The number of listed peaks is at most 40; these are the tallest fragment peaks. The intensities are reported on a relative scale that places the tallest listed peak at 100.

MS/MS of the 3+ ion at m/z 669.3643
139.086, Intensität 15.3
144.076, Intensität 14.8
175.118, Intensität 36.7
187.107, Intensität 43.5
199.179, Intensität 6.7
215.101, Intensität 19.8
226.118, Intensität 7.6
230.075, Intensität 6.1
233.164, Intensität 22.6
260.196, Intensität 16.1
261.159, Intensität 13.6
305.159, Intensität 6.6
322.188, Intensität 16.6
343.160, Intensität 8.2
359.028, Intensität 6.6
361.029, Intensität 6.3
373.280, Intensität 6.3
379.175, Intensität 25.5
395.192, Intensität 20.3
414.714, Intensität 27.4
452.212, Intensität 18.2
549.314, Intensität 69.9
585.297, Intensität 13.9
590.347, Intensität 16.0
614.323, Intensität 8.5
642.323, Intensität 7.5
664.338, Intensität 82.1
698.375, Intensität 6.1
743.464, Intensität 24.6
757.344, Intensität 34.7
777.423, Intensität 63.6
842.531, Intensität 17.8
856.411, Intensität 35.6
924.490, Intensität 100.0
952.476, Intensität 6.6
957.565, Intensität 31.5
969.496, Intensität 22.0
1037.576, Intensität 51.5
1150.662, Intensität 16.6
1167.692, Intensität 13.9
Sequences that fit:
  DVNKQD[Carbamidomethyl]VLLFIDNIFR (uncertain)
  DVNK[Carbamidomethyl]QDVLLFIDNIFR (outside chance)
The fragments leave the site open.
Observed mass: 2005.071 Da
Fragment annotation under the best match:
175.118	y1
187.107	a2
215.101	b2
230.075	internal DN
233.164	internal LF-CO
261.159	internal LF
305.159	y2-NH3
322.188	y2
343.160	internal IDN
379.175	b6++
549.314	y4
585.297	b5
664.338	y5
757.344	b6
777.423	y6
856.411	b7
924.490	y7
952.476	b8-NH3
969.496	b8
1037.576	y8
1150.662	y9

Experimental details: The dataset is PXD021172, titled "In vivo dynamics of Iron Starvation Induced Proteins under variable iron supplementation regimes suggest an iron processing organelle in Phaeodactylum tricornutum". Taxon: Phaeodactylum tricornutum. Experimental condition: material: cells. Enzyme used for proteolysis: trypsin. For these measurements the instrument was Q Exactive Plus.